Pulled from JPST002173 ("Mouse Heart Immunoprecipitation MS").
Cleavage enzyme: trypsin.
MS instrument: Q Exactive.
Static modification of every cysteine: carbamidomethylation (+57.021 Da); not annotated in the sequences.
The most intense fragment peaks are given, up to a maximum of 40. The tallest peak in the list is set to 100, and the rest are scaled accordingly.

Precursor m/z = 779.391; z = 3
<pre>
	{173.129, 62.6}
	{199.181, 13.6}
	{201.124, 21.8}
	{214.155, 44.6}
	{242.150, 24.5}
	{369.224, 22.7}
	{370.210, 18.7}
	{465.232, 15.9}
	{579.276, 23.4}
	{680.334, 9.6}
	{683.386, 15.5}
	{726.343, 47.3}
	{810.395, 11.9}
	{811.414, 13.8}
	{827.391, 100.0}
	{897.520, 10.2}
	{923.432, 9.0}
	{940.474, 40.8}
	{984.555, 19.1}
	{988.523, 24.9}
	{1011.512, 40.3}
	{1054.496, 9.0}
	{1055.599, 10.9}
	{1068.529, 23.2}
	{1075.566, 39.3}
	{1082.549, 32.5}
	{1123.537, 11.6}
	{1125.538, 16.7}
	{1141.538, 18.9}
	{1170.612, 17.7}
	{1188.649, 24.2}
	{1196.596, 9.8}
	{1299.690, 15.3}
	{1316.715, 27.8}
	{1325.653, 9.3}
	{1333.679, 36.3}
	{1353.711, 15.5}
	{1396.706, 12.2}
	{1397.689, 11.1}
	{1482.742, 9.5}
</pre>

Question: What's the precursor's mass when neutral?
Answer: First m/z − 1.00728, then × 3: 2335.151 Da.

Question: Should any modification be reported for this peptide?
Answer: Nope.

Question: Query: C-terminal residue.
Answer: Lysine, written K.

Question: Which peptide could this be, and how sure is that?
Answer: TVCTIAAHEGTLAAITFNSSGSK (prob. 99%)

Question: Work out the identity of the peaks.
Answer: 827.391 y8, 173.129 a2, 726.343 y7, 940.474 y9, 1011.512 y10, 1082.549 y11, 988.523 y20^2+, 579.276 y6, 1068.529 y21^2+, 201.124 b2, 1141.538 b11, 465.232 y5, 1353.711 y14, 1396.706 b14, 810.395 y16^2+, 1123.537 b11-H2O, 1397.689 b14 iso1, 1482.742 y15, 1325.653 b13

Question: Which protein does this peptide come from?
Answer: WD repeat domain phosphoinositide-interacting protein 1 (Wipi1, Q8R3E3), residues 178 to 200.